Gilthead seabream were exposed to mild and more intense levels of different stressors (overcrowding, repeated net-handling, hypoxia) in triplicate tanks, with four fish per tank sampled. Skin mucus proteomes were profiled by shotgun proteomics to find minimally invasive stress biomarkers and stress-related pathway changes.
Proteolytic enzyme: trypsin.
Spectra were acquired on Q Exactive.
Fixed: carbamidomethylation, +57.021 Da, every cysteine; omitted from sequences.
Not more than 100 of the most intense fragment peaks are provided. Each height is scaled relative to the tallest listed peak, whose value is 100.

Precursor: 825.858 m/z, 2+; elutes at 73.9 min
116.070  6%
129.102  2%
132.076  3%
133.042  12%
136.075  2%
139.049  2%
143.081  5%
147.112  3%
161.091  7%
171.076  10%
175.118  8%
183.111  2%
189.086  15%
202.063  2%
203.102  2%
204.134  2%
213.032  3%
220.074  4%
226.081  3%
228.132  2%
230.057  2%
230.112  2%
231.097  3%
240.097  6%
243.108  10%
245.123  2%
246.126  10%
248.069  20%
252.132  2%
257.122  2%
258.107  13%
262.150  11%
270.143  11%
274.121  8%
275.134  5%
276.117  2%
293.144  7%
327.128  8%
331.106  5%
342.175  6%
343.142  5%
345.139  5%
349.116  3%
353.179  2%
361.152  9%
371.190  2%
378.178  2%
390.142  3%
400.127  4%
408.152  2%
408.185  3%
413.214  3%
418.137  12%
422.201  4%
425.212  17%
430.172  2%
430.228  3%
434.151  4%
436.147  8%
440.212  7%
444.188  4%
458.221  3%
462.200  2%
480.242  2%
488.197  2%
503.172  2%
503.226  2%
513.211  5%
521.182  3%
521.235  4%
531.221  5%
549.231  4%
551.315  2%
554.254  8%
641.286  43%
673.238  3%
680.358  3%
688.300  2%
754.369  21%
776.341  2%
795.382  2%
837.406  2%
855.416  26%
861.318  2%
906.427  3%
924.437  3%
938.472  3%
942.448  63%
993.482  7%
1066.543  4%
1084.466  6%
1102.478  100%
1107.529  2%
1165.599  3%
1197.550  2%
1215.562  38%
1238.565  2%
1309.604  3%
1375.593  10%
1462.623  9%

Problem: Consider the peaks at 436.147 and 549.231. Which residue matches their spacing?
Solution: Between the peaks lies a gap of 113.084, matching leucine or isoleucine (L/I), for which the residue mass is 113.084.

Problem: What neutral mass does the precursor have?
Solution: Neutral mass = 2 × (m/z − 1.00728) = 1649.701 Da.

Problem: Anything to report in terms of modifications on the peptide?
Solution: No.

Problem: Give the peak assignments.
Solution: y_1 at 175.12, y_2 at 262.15, y_3 at 425.21, y_4 at 554.25, y_5 at 641.29, y_6 at 754.37, y_7 at 855.42, y_8 at 942.45, y_9 at 1102.48, y_10 at 1215.56, y_11 at 1375.59, y_11 2+ at 688.30, y_12 at 1462.62, b_2 at 189.09, b_3 at 276.12, b_4 at 436.15, b_5 at 549.23, y_2-NH3 at 245.12, y_3-NH3 at 408.19, y_7-H2O at 837.41, y_8-H2O at 924.44, y_9-H2O at 1084.47, y_10-H2O at 1197.55, b_2-H2O at 171.08, b_3-H2O at 258.11, b_4-H2O at 418.14, b_5-H2O at 531.22, a_2 at 161.09, a_4 at 408.15, a_5 at 521.24, internal-SC-CO at 220.07, internal-SC-H2O at 230.06, internal-CL-CO at 246.13, internal-SC at 248.07, internal-CL at 274.12, internal-TSC-H2O at 331.11, internal-SCL-H2O at 343.14, internal-TSC at 349.12, internal-SCL at 361.15, internal-CLC at 434.15, internal-TSCL at 462.20, internal-SCLC at 521.18, Imm-C(cam) at 133.04, Imm-Y at 136.08

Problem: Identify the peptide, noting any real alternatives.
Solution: {"STSCLCSTISEYSR": 0.99}